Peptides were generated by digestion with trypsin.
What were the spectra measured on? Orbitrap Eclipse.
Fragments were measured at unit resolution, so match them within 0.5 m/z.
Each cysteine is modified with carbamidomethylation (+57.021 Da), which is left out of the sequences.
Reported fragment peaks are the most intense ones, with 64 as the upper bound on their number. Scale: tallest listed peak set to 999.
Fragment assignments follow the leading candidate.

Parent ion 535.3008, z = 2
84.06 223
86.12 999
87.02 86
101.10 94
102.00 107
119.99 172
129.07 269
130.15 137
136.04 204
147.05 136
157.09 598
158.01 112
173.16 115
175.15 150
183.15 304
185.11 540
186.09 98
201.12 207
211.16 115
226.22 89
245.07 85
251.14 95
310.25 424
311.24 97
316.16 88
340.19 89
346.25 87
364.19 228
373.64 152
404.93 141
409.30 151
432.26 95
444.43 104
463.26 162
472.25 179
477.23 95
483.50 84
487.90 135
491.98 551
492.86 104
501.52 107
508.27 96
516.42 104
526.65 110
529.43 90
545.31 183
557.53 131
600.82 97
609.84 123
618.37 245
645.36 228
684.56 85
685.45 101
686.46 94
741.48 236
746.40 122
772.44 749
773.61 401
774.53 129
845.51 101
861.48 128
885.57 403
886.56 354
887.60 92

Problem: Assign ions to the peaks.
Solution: {"147.05": "y1", "310.25": "y2", "409.30": "y3", "685.45": "y5", "772.44": "y6", "885.57": "y7", "491.98": "y8^2+", "185.11": "b2", "157.09": "a2", "86.12": "immonium L/I", "136.04": "immonium Y", "773.61": "y6 isotope"}

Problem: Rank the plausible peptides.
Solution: SPISYLVYK (0.99)

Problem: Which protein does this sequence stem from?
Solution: O-acyltransferase WSD1 C-terminal domain-containing protein (TGME49_255980, S8GBI9), residues 344 to 352.